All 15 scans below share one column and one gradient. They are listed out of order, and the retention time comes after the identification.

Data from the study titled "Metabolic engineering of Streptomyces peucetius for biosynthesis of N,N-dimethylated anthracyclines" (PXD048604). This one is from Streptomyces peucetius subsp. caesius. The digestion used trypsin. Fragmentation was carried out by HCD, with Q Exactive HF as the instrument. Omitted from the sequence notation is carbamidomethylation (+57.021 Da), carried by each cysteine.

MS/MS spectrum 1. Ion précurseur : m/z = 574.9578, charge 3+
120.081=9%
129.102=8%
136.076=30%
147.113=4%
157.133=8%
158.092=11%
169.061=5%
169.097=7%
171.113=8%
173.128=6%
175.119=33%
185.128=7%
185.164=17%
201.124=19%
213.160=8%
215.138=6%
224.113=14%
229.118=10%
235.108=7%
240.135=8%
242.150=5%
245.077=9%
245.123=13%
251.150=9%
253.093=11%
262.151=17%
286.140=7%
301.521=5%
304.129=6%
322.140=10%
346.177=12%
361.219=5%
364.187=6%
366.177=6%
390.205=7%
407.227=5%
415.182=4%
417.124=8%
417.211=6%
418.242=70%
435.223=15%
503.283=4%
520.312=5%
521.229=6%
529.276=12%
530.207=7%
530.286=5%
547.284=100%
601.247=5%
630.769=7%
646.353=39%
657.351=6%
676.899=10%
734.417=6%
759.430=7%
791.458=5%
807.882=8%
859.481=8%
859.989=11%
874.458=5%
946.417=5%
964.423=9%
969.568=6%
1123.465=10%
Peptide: LSYALGDEDLVEGVSR
Assignment confidence: 99%
Assigned peaks: 175.119 y1; 262.151 y2; 361.219 y3; 418.242 y4; 547.284 y5; 646.353 y6; 759.430 y7; 874.458 y8; 201.124 b2; 364.187 b3; 435.223 b4; 964.423 b9; 158.092 y1-NH3; 245.123 y2-NH3; 529.276 y5-H2O; 346.177 b3-H2O; 417.211 b4-H2O; 946.417 b9-H2O; 173.128 a2; 407.227 a4; 157.133 int(AL-CO); 171.113 int(LG); 185.128 int(AL); 185.164 int(LV-CO); 213.160 int(LV); 229.118 int(DL); 235.108 int(YA); 242.150 int(ALG); 245.077 int(DE); 286.140 int(LGD); 304.129 int(SYA-H2O); 322.140 int(SYA); 415.182 int(LGDE); 417.124 int(GDED); 136.076 imm Y
Retention time: 50.3 min

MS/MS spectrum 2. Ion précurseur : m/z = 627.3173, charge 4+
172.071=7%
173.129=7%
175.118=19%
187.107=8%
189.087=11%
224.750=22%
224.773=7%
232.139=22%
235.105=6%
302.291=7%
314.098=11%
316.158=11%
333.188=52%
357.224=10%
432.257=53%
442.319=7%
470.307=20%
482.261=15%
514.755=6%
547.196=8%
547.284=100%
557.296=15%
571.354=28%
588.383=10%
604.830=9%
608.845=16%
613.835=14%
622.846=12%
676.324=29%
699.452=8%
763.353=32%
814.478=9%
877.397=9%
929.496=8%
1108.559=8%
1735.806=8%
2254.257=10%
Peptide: RVTITKDDTTIVDGGGNSEDVTGR
Assignment confidence: 99%
Assigned peaks: 175.118 y1; 232.139 y2; 333.188 y3; 432.257 y4; 547.284 y5; 676.324 y6; 763.353 y7; 877.397 y8; 357.224 b3; 470.307 b4; 571.354 b5; 699.452 b6; 814.478 b7; 929.496 b8; 622.846 b11++; 316.158 y3-NH3; 557.296 b10-H2O++; 613.835 b11-H2O++; 172.071 int(GN)
Retention time: 30.9 min

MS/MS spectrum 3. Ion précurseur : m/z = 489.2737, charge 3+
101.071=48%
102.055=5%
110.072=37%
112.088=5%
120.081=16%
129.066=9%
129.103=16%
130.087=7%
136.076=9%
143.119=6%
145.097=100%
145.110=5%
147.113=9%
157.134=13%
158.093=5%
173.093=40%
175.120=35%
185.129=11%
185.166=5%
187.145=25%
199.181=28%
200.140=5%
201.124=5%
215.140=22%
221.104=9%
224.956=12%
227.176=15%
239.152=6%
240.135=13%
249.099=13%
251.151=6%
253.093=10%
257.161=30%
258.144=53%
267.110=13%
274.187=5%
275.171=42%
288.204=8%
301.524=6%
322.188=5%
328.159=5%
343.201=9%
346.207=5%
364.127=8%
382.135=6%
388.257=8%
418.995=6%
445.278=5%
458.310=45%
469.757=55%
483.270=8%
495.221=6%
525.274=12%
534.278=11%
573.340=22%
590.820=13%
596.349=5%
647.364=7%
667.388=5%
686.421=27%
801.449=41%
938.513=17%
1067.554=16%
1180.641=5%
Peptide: TALIEHDLDGLLR
Assignment confidence: 99%
Assigned peaks: 175.120 y1; 288.204 y2; 458.310 y4; 573.340 y5; 686.421 y6; 801.449 y7; 938.513 y8; 469.757 y8++; 1067.554 y9; 534.278 y9++; 1180.641 y10; 590.820 y10++; 647.364 y11++; 173.093 b2; 158.093 y1-NH3; 525.274 y9-H2O++; 145.097 a2; 483.270 precursor-H2O+++; 157.134 int(AL-CO); 185.129 int(AL); 199.181 int(LI-CO); 227.176 int(LI); 249.099 int(EH-H2O); 253.093 int(HD); 267.110 int(EH); 364.127 int(EHD-H2O); 382.135 int(EHD); 495.221 int(IEHD); 102.055 imm E; 110.072 imm H; 112.088 imm R-NH3
Retention time: 53.4 min

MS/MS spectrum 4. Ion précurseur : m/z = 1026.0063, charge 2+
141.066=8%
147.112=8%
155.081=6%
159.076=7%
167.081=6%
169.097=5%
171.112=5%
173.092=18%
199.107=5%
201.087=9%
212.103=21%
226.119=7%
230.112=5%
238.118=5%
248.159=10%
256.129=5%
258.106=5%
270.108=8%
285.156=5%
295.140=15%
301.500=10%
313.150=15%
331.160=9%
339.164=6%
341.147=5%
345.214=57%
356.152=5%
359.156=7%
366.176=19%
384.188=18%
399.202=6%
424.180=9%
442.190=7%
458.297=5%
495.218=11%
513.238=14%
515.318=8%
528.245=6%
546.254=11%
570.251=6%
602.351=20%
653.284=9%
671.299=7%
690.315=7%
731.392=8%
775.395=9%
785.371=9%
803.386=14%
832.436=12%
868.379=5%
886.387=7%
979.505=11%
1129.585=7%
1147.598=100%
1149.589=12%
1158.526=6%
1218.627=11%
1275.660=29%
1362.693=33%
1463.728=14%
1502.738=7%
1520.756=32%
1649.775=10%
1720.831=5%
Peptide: GTATAEGTSGAPAFTESGLPTK
Assignment confidence: 99%
Assigned peaks: 147.112 y1; 248.159 y2; 345.214 y3; 458.297 y4; 515.318 y5; 602.351 y6; 731.392 y7; 832.436 y8; 979.505 y9; 1147.598 y11; 1218.627 y12; 1275.660 y13; 1362.693 y14; 1463.728 y15; 1520.756 y16; 1649.775 y17; 1720.831 y18; 159.076 b2; 230.112 b3; 331.160 b4; 1129.585 y11-H2O; 1502.738 y16-H2O; 141.066 b2-H2O; 212.103 b3-H2O; 313.150 b4-H2O; 384.188 b5-H2O; 513.238 b6-H2O; 570.251 b7-H2O; 671.299 b8-H2O; 886.387 b11-H2O; 155.081 int(TA-H2O); 169.097 int(AP); 171.112 int(GL); 173.092 int(TA); 199.107 int(PT); 201.087 int(AE); 226.119 int(GAP); 258.106 int(AEG); 359.156 int(TAEG); 546.254 int(PAFTE)
Retention time: 38.7 min

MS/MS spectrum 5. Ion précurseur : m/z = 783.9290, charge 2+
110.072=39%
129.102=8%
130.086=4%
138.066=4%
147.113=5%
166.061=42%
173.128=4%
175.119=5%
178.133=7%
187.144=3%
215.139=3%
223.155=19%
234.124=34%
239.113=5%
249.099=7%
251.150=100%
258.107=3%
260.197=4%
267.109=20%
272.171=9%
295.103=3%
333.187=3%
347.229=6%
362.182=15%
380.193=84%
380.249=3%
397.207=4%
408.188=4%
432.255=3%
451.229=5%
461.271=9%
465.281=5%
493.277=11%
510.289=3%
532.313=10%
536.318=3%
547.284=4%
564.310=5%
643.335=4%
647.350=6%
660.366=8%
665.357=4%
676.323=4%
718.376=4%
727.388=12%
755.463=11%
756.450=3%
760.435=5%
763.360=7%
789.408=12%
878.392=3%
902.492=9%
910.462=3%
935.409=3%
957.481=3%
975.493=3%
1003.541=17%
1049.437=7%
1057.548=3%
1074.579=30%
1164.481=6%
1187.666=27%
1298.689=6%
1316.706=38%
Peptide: IHEIATIEQANSIK
Assignment confidence: 99%
Assigned peaks: 147.113 y1; 260.197 y2; 347.229 y3; 461.271 y4; 532.313 y5; 660.366 y6; 789.408 y7; 902.492 y8; 1003.541 y9; 1074.579 y10; 1187.666 y11; 1316.706 y12; 727.388 y13++; 251.150 b2; 380.193 b3; 493.277 b4; 564.310 b5; 665.357 b6; 129.102 y1-H2O; 130.086 y1-NH3; 643.335 y6-NH3; 1057.548 y10-NH3; 1298.689 y12-H2O; 718.376 y13-H2O++; 362.182 b3-H2O; 647.350 b6-H2O; 760.435 b7-H2O; 223.155 a2; 465.281 a4; 536.318 a5; 187.144 int(TI-CO); 215.139 int(TI); 239.113 int(HE-CO); 249.099 int(HE-H2O); 258.107 int(EQ); 267.109 int(HE); 451.229 int(HEIA); 110.072 imm H
Retention time: 34.3 min

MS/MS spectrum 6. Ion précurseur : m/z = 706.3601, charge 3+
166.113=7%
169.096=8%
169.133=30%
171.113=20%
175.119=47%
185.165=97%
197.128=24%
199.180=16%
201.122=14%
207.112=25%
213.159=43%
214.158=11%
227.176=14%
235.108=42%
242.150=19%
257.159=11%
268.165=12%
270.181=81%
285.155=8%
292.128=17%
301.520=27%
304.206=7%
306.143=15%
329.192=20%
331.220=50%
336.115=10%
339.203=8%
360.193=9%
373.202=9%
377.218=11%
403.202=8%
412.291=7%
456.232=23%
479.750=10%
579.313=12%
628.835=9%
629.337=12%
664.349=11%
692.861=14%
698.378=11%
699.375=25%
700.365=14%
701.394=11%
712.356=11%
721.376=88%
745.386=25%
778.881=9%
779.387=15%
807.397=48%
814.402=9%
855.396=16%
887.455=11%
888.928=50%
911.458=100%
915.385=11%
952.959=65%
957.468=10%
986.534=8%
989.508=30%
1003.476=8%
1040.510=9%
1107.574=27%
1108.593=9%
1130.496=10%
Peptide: VLGAYGDGGAVVTPDAEVDRR
Assignment confidence: 99%
Assigned peaks: 175.119 y1; 331.220 y2; 166.113 y2++; 745.386 y6; 373.202 y6++; 957.468 y8; 628.835 y11++; 664.349 y12++; 692.861 y13++; 721.376 y14++; 778.881 y15++; 807.397 y16++; 888.928 y17++; 952.959 y19++; 213.159 b2; 270.181 b3; 1040.510 y9-H2O; 185.165 a2; 171.113 int(LG); 201.122 int(VT); 207.112 int(AY-CO); 235.108 int(AY); 242.150 int(LGA); 285.155 int(GGAV); 292.128 int(GAY); 629.337 y11++ iso1; 779.387 y15++ iso1
Retention time: 38.6 min

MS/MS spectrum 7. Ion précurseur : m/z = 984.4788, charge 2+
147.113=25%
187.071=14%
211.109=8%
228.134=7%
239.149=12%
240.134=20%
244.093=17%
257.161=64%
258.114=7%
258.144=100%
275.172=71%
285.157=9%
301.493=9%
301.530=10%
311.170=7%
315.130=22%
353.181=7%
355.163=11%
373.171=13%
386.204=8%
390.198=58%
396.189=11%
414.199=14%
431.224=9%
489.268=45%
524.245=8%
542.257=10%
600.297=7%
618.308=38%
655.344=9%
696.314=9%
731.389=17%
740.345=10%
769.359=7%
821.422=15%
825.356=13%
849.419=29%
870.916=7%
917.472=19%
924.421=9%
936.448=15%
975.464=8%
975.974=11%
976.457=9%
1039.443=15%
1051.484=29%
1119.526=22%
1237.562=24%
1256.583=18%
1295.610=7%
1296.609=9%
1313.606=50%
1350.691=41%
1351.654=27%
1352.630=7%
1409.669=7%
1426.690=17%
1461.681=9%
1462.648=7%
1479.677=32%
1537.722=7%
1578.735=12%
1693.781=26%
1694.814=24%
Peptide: AGVGEQLGHSDWLEVDQK
Assignment confidence: 99%
Assigned peaks: 147.113 y1; 275.172 y2; 390.198 y3; 489.268 y4; 618.308 y5; 731.389 y6; 917.472 y7; 1119.526 y9; 1256.583 y10; 1313.606 y11; 1426.690 y12; 870.916 y15++; 228.134 b3; 285.157 b4; 414.199 b5; 542.257 b6; 655.344 b7; 849.419 b9; 936.448 b10; 1051.484 b11; 1237.562 b12; 1479.677 b14; 740.345 b14++; 1578.735 b15; 1693.781 b16; 257.161 y2-H2O; 258.144 y2-NH3; 373.171 y3-NH3; 600.297 y5-H2O; 1295.610 y11-H2O; 1296.609 y11-NH3; 1409.669 y12-NH3; 1537.722 y13-NH3; 769.359 y13-NH3++; 396.189 b5-H2O; 524.245 b6-H2O; 1461.681 b14-H2O; 1462.648 b14-NH3; 386.204 a5; 821.422 a9; 975.464 precursor-H2O++; 975.974 precursor-NH3++; 187.071 int(GE); 244.093 int(DQ); 315.130 int(GEQ)
Retention time: 44.6 min

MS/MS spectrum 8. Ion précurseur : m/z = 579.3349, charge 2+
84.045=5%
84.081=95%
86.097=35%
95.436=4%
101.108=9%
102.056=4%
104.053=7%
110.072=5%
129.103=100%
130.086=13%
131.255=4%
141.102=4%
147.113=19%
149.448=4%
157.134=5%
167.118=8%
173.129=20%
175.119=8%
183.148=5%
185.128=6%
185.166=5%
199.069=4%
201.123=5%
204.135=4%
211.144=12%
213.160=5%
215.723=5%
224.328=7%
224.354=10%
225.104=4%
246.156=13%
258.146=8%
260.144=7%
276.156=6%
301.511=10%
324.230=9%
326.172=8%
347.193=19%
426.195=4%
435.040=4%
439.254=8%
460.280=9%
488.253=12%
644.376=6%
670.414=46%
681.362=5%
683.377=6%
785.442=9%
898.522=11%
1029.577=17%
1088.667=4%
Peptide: KMIDPLIAEK
Assignment confidence: 99%
Assigned peaks: 147.113 y1; 276.156 y2; 347.193 y3; 460.280 y4; 670.414 y6; 785.442 y7; 898.522 y8; 1029.577 y9; 260.144 b2; 488.253 b4; 129.103 y1-H2O; 130.086 y1-NH3; 258.146 y2-H2O; 681.362 b6-NH3; 101.108 a1; 324.230 int(PLI); 326.172 int(IDP); 439.254 int(IDPL); 84.045 imm E-H2O; 84.081 imm K-NH3; 86.097 imm L/I; 102.056 imm E; 104.053 imm M
Retention time: 38.0 min

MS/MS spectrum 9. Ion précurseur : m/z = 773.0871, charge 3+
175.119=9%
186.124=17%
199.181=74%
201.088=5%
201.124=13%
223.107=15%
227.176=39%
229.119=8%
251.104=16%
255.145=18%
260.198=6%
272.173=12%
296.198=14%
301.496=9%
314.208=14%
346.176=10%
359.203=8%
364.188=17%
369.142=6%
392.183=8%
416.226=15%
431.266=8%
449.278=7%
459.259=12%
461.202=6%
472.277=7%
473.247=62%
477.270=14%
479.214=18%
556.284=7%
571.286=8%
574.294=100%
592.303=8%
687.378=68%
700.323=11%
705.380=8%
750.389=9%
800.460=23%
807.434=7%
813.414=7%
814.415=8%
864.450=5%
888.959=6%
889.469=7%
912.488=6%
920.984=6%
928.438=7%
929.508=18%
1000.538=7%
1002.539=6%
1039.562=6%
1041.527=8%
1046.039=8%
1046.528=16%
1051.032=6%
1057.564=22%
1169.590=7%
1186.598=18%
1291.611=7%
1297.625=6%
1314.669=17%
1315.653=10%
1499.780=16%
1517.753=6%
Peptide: ILSYIDIGKQEGAELLTGGSPR
Assignment confidence: 99%
Assigned peaks: 175.119 y1; 272.173 y2; 359.203 y3; 416.226 y4; 473.247 y5; 574.294 y6; 687.378 y7; 800.460 y8; 929.508 y9; 1000.538 y10; 1057.564 y11; 1186.598 y12; 1314.669 y13; 1499.780 y15; 750.389 y15++; 864.450 y17++; 920.984 y18++; 1046.039 y20++; 227.176 b2; 314.208 b3; 477.270 b4; 705.380 b6; 255.145 y2-NH3; 556.284 y6-H2O; 912.488 y9-NH3; 1039.562 y11-H2O; 1169.590 y12-NH3; 1297.625 y13-NH3; 296.198 b3-H2O; 459.259 b4-H2O; 807.434 b15-NH3++; 199.181 a2; 449.278 a4; 186.124 int(GK); 201.088 int(AE); 201.124 int(LS); 223.107 int(SY-CO); 229.119 int(ID); 251.104 int(SY); 346.176 int(LSY-H2O); 364.188 int(LSY); 392.183 int(YID); 479.214 int(SYID)
Retention time: 57.3 min

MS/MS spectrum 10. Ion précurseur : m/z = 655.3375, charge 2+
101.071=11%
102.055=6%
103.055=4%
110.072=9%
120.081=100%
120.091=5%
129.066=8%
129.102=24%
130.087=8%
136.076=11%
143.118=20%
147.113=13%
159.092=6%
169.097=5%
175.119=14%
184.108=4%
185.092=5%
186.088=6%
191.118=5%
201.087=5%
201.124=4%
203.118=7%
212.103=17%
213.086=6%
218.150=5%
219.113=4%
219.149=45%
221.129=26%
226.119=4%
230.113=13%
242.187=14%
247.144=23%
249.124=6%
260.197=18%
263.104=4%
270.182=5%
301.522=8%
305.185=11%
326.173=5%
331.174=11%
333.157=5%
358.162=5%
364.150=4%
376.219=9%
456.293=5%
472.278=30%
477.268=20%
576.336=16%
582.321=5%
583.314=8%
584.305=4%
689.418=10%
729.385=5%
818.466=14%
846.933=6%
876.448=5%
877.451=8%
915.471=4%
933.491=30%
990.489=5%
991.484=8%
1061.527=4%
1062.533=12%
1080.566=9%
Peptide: GATFDELVTASAK
Assignment confidence: 99%
Assigned peaks: 147.113 y1; 218.150 y2; 305.185 y3; 376.219 y4; 477.268 y5; 576.336 y6; 689.418 y7; 818.466 y8; 933.491 y9; 1080.566 y10; 129.066 b2; 230.113 b3; 129.102 y1-H2O; 130.087 y1-NH3; 201.124 y2-NH3; 915.471 y9-H2O; 212.103 b3-H2O; 101.071 a2; 221.129 int(TF-CO); 249.124 int(TF); 263.104 int(FD); 358.162 int(DEL); 364.150 int(TFD); 102.055 imm E; 120.081 imm F
Retention time: 44.3 min

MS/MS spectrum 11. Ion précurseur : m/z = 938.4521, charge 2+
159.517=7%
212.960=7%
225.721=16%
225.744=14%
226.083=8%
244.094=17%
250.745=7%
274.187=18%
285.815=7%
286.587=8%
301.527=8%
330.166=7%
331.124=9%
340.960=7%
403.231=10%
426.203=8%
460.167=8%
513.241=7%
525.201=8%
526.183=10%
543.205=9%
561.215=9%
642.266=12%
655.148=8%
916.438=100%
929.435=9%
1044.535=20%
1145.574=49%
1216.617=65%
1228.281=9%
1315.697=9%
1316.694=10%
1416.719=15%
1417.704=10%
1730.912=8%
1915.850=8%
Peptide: SENETVATKPASEEEVR
Assignment confidence: 99%
Assigned peaks: 274.187 y2; 403.231 y3; 916.438 y8; 1044.535 y9; 1145.574 y10; 1216.617 y11; 1315.697 y12; 1416.719 y13; 331.124 b3; 460.167 b4; 561.215 b5; 543.205 b5-H2O; 642.266 b6-H2O; 929.435 precursor-H2O++; 226.083 int(EN-H2O); 244.094 int(EN); 330.166 int(ETV); 1316.694 y12 iso1
Retention time: 21.9 min

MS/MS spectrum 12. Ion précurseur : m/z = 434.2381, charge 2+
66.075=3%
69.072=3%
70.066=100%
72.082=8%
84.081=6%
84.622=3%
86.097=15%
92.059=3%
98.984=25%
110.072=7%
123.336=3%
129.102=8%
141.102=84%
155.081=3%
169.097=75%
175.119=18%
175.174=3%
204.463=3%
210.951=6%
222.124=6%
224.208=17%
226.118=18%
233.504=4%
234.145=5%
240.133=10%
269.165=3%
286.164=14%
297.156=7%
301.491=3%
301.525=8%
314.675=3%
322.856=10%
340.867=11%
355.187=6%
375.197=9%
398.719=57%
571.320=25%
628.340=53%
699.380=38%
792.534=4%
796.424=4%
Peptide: APAGPVAER
Assignment confidence: 99%
Assigned peaks: 175.119 y1; 375.197 y3; 571.320 y5; 286.164 y5++; 628.340 y6; 314.675 y6++; 699.380 y7; 796.424 y8; 398.719 y8++; 169.097 b2; 240.133 b3; 297.156 b4; 222.124 b3-H2O; 141.102 a2; 155.081 int(GP); 226.118 int(PAG); 70.066 imm P; 72.082 imm V
Retention time: 19.1 min

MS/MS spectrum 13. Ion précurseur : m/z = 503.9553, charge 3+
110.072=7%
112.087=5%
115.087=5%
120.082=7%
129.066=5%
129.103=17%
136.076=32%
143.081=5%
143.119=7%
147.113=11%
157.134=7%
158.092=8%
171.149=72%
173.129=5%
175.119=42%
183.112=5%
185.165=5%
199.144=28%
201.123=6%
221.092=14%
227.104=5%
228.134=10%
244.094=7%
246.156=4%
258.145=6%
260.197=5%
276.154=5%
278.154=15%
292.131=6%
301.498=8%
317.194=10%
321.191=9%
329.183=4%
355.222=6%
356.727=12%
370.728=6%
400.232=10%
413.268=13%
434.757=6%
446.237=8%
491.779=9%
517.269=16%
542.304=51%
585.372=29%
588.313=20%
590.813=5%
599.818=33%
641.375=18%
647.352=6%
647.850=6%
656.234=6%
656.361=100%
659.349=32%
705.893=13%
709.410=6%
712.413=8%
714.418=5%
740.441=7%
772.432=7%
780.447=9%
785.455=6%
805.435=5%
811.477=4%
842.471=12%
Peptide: VVLDTNAAAVRPGAR
Assignment confidence: 99%
Assigned peaks: 175.119 y1; 246.156 y2; 400.232 y4; 434.757 y9++; 491.779 y10++; 542.304 y11++; 599.818 y12++; 656.361 y13++; 705.893 y14++; 199.144 b2; 158.092 y1-NH3; 709.410 y7-NH3; 780.447 y8-NH3; 590.813 y12-H2O++; 647.352 y13-H2O++; 647.850 y13-NH3++; 171.149 a2; 115.087 int(AA-CO); 129.066 int(GA); 143.081 int(AA); 112.087 imm R-NH3
Retention time: 31.0 min

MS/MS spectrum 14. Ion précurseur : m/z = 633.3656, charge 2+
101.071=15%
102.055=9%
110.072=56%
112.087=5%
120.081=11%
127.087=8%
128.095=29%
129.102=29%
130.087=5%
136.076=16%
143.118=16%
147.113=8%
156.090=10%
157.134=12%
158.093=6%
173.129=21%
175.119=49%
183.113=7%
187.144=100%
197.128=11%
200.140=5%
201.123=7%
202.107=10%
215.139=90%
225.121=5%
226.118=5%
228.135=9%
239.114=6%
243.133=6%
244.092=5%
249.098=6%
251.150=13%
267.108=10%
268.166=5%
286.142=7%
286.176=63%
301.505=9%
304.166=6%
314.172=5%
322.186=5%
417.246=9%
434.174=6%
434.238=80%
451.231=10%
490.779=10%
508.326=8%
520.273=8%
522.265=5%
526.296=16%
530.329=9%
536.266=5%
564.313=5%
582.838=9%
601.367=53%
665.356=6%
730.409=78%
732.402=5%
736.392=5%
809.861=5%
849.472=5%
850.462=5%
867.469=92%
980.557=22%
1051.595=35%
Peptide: TLALHEALLER
Assignment confidence: 99%
Assigned peaks: 175.119 y1; 304.166 y2; 417.246 y3; 530.329 y4; 601.367 y5; 730.409 y6; 867.469 y7; 434.238 y7++; 980.557 y8; 490.779 y8++; 1051.595 y9; 526.296 y9++; 582.838 y10++; 215.139 b2; 286.176 b3; 665.356 b6; 736.392 b7; 849.472 b8; 158.093 y1-NH3; 197.128 b2-H2O; 268.166 b3-H2O; 187.144 a2; 225.121 int(LE-H2O); 239.114 int(HE-CO); 243.133 int(LE); 249.098 int(HE-H2O); 251.150 int(LH); 267.108 int(HE); 314.172 int(EAL); 322.186 int(ALH); 451.231 int(ALHE); 102.055 imm E; 110.072 imm H; 112.087 imm R-NH3
Retention time: 40.8 min

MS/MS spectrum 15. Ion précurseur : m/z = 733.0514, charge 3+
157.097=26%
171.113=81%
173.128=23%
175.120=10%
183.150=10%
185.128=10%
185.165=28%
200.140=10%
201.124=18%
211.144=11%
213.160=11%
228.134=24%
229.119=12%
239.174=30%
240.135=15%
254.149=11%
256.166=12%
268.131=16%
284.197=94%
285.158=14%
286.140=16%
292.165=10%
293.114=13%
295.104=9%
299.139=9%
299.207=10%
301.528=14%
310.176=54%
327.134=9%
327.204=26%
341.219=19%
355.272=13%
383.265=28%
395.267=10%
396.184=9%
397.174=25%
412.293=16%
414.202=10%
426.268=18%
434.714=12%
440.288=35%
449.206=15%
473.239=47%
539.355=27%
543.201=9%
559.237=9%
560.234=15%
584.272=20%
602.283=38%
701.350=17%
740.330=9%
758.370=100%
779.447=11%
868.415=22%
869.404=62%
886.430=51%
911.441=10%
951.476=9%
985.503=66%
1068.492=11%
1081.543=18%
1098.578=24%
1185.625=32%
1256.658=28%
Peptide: VAIVGVGNCAASLVQGVEYYK
Assignment confidence: 99%
Assigned peaks: 310.176 y2; 473.239 y3; 602.283 y4; 701.350 y5; 758.370 y6; 886.430 y7; 985.503 y8; 1098.578 y9; 1185.625 y10; 1256.658 y11; 171.113 b2; 284.197 b3; 383.265 b4; 440.288 b5; 539.355 b6; 292.165 y2-H2O; 584.272 y4-H2O; 868.415 y7-H2O; 869.404 y7-NH3; 434.714 y7-H2O++; 1081.543 b12-H2O; 355.272 a4; 412.293 a5; 157.097 int(VG); 173.128 int(SL-CO); 185.128 int(AI); 185.165 int(IV-CO); 200.140 int(VQ-CO); 201.124 int(SL); 213.160 int(IV); 228.134 int(VQ); 229.119 int(VE); 256.166 int(VGV); 268.131 int(GVE-H2O); 285.158 int(VQG); 286.140 int(GVE); 293.114 int(EY); 299.139 int(YY-CO); 327.134 int(YY); 341.219 int(LVQ); 449.206 int(GVEY)
Retention time: 60.7 min